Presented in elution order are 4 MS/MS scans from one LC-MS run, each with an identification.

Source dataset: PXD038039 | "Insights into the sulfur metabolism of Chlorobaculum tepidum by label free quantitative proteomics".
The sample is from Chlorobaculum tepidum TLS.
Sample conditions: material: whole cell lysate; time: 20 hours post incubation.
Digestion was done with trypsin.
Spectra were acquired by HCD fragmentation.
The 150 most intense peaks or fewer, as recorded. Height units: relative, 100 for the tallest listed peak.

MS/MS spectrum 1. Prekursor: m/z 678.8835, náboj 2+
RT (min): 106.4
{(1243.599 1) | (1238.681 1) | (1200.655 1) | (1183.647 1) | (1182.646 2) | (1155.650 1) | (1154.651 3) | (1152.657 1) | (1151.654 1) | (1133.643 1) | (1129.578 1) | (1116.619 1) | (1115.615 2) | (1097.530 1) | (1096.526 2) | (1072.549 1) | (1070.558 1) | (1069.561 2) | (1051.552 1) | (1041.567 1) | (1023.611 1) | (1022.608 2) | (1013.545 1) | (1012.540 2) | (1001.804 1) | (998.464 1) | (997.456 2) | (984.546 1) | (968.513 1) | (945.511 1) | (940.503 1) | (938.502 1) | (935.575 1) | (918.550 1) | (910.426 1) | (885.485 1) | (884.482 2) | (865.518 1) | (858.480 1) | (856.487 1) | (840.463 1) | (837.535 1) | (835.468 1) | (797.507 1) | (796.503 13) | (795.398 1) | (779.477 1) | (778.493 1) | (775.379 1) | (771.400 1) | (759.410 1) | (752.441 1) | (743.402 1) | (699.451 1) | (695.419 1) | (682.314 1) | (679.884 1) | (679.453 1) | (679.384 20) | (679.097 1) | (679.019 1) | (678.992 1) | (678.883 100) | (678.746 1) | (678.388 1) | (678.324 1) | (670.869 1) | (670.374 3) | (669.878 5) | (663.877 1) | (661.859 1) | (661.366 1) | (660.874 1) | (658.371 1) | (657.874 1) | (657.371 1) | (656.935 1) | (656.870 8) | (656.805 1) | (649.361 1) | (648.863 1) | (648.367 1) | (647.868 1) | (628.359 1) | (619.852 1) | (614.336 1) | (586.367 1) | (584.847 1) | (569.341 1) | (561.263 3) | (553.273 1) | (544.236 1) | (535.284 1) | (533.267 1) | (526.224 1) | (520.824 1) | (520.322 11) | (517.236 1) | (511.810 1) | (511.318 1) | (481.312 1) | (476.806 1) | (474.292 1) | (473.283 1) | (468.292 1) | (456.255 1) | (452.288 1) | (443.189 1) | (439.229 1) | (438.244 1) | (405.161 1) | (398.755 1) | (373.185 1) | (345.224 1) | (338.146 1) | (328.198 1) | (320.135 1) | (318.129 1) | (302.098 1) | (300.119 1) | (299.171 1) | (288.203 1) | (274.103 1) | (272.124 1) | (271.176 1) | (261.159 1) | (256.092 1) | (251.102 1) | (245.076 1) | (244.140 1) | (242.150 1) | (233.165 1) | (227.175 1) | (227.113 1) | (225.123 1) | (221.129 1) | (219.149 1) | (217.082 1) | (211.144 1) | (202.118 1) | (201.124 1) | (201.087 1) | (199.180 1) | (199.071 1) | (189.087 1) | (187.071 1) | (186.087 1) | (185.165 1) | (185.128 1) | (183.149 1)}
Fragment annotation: 288.20: y2 | 345.22: y3 | 473.28: y4 | 586.37: y5 | 699.45: y6 | 796.50: y7 | 398.76: y7²⁺ | 476.81: y8²⁺ | 520.32: y9²⁺ | 584.85: y10²⁺ | 628.36: y11²⁺ | 189.09: b2 | 318.13: b3 | 405.16: b4 | 561.26: b5 | 771.40: b7 | 884.48: b8 | 1012.54: b9 | 1069.56: b10 | 535.28: b10²⁺ | 1182.65: b11 | 271.18: y2-NH3 | 328.20: y3-NH3 | 456.26: y4-NH3 | 569.34: y5-NH3 | 779.48: y7-NH3 | 935.58: y8-NH3 | 468.29: y8-NH3²⁺ | 1022.61: y9-NH3 | 511.32: y9-H2O²⁺ | 511.81: y9-NH3²⁺ | 1151.65: y10-NH3 | 1238.68: y11-NH3 | 300.12: b3-H2O | 544.24: b5-NH3 | 1051.55: b10-H2O | 533.27: a5 | 743.40: a7 | 856.49: a8 | 984.55: a9 | 1041.57: a10 | 1154.65: a11 | 669.88: parent-H2O²⁺ | 678.88: parent²⁺ | 183.15: PL-CO internal | 186.09: QG internal | 199.07: SE-H2O internal | 199.18: LL-CO internal | 211.14: PL internal | 217.08: SE internal | 227.18: LL internal | 242.15: LQ internal | 244.14: SR internal | 299.17: LQG internal | 373.19: ESR internal | 452.29: PLLQ internal | 520.82: y9²⁺ 13C | 670.37: parent-H2O²⁺ 13C | 797.51: y7 13C | 885.49: b8 13C | 1013.55: b9 13C | 1023.61: y9-NH3 13C | 1070.56: b10 13C | 1152.66: y10-NH3 13C | 1155.65: a11 13C | 1183.65: b11 13C
Candidate peptides:
* TSESRPLLQGLR - almost certain
Modified residues: none
Neutral mass: 1355.752 Da
Termini: one end was not made by the enzyme
Order taken from the database: none

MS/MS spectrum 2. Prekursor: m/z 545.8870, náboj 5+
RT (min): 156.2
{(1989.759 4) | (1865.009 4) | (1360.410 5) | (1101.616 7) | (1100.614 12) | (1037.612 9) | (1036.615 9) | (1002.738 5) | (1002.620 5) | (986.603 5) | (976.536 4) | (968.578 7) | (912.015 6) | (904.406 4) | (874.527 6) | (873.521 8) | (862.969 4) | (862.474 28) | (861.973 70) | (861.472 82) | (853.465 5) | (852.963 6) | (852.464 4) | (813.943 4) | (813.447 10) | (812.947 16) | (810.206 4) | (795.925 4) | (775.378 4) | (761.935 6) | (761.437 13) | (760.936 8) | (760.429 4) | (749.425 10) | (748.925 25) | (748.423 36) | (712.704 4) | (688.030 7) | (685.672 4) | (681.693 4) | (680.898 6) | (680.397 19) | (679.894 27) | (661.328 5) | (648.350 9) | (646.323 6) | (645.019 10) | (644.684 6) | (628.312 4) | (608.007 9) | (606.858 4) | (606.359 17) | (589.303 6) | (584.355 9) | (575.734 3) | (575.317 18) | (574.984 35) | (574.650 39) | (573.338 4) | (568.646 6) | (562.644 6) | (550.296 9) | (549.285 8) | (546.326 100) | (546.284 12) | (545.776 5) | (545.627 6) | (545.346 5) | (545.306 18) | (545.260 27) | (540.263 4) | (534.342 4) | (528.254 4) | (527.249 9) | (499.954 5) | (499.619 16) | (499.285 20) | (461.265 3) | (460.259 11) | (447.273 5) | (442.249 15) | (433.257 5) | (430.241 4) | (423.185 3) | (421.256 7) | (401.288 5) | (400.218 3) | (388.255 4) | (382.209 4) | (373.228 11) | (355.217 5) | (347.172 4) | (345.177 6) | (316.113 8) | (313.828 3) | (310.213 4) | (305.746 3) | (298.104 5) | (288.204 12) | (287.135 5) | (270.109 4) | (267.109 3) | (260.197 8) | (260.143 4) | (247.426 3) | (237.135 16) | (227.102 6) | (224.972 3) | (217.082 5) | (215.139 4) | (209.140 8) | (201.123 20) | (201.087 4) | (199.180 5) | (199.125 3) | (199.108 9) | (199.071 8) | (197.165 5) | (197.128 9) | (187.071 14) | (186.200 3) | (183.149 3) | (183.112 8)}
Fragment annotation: 288.20: y2 | 401.29: y3 | 968.58: y8 | 606.36: y10²⁺ | 679.89: y11²⁺ | 748.42: y12²⁺ | 499.29: y12³⁺ | 812.95: y13²⁺ | 861.47: y14²⁺ | 574.65: y14³⁺ | 712.70: y18³⁺ | 260.14: b2 | 373.23: b3 | 460.26: b4 | 589.30: b5 | 646.32: b6 | 904.41: b8 | 852.46: y14-H2O²⁺ | 852.96: y14-NH3²⁺ | 355.22: b3-H2O | 442.25: b4-H2O | 628.31: b6-H2O | 183.11: LS-H2O internal | 187.07: EG internal | 197.13: VP internal | 199.07: SE-H2O internal | 199.11: PE-CO internal | 201.12: LS internal | 217.08: SE internal | 227.10: PE internal | 267.11: EH internal | 298.10: EGE-H2O internal | 316.11: EGE internal | 461.27: b4 13C | 499.62: y12³⁺ 13C | 499.95: y12³⁺ 13C2 | 574.98: y14³⁺ 13C | 575.32: y14³⁺ 13C2 | 606.86: y10²⁺ 13C | 680.40: y11²⁺ 13C | 680.90: y11²⁺ 13C2 | 748.93: y12²⁺ 13C | 749.43: y12²⁺ 13C2 | 813.45: y13²⁺ 13C | 813.94: y13²⁺ 13C2 | 853.47: y14-NH3²⁺ 13C | 861.97: y14²⁺ 13C | 862.47: y14²⁺ 13C2 | 862.97: y14²⁺ 13C3
Candidate peptides:
* KMLSEGEEVPEHFSRPEVLEILR via the M+1 peak - almost certain
Modified residues: none
Neutral mass: 2724.399 Da (M+1 peak)
Order taken from the database: K1-M2, S14-R15, P16-E20, L22-R23

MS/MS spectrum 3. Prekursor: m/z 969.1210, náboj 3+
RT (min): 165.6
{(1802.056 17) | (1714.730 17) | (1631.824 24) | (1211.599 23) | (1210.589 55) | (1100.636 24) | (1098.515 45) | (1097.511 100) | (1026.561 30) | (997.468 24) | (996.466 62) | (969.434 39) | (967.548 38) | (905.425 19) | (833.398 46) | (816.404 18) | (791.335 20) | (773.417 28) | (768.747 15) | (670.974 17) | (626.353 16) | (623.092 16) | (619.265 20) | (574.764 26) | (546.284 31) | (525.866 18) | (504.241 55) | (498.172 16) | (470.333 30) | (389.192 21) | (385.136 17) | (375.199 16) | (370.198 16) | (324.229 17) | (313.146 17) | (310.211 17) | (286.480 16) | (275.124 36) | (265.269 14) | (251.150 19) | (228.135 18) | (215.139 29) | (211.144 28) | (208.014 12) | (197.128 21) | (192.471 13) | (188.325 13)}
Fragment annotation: 375.20: y3 | 504.24: y4 | 619.27: y5 | 833.40: y7 | 996.47: y8 | 1097.51: y9 | 1210.59: y10 | 275.12: b2 | 251.15: b4²⁺ | 389.19: b6²⁺ | 574.76: b10²⁺ | 905.43: y16-NH3²⁺ | 370.20: b3-H2O | 197.13: LT-H2O internal | 215.14: LT internal | 997.47: y8 13C | 1098.52: y9 13C | 1211.60: y10 13C
Candidate peptides:
* HHLLEM(ox)ADNASTEDLLTYTLDEAER via the M+2 peak - highly likely
Modified residues: oxidation on M6
Neutral mass: 2904.341 Da (M+2 peak)
Order taken from the database: E5-M6, A7-A10, S11-L15, T19-L20, A23-R25

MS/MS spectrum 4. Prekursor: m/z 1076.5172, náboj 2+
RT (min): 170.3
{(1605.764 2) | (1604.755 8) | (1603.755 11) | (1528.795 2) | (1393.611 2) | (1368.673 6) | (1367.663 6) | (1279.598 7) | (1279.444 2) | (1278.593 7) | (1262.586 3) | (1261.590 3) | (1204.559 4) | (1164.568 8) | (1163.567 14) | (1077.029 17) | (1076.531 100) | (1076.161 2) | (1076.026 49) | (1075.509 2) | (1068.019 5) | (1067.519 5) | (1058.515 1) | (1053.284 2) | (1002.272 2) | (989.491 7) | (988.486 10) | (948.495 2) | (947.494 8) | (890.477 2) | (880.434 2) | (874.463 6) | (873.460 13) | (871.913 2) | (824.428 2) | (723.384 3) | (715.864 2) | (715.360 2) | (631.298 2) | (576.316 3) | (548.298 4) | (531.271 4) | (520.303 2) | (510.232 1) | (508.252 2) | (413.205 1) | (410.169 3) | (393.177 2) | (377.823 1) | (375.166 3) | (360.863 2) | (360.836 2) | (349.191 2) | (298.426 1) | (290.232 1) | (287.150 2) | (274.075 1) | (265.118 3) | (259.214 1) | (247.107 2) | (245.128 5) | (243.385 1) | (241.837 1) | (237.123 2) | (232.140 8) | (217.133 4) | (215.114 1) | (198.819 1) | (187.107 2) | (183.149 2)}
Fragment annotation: 349.19: y3 | 576.32: y6 | 723.38: y7 | 824.43: y8 | 1367.66: y13 | 393.18: b4 | 1067.52: b10 | 375.17: b4-H2O | 1368.67: y13 13C
Candidate peptides:
* AGYTYLDPVSEMTFGGLAMK via the M+1 peak - highly likely
Modified residues: none
Neutral mass: 2151.020 Da (M+1 peak)
Order taken from the database: A1-T4, Y5-D7, P8-S10, E11-M12, G15-L17, A18-K20